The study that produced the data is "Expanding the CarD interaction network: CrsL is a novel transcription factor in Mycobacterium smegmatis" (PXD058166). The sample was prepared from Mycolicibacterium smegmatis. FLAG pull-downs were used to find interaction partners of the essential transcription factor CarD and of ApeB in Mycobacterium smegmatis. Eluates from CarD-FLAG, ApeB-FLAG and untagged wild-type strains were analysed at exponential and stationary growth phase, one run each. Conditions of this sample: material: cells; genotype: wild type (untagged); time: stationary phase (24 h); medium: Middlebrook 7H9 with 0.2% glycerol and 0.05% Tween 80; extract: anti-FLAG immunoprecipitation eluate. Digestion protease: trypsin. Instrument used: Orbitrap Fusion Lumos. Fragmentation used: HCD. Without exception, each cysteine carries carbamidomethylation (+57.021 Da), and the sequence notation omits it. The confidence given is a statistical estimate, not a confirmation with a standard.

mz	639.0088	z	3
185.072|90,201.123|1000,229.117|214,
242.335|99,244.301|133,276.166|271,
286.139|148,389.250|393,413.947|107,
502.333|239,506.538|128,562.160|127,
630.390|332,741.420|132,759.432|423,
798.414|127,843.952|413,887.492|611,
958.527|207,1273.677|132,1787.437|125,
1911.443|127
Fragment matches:
* 201.123 = a2+
* 229.117 = b2+
* 276.166 = y2+
* 286.139 = b3+
* 389.250 = y3+
* 502.333 = y4+
* 630.390 = y5+
* 741.420 = y6-H2O+
* 759.432 = y6+
* 843.952 = y16++
* 887.492 = y8+
* 958.527 = y9+
* 1273.677 = y12+
Proposed sequence: DIGIDKSDLAGAEQLLTR (prob. 99%)
Modifications: none
Formula: C81H139N23O30
Precursor mass error: -0.7 ppm
Explained intensity: 81%
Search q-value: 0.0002
Measured neutral mass: 1914.005 Da
Order taken from the database: D1-I2, I4-K6, S7-L9, G11-A12, T17-R18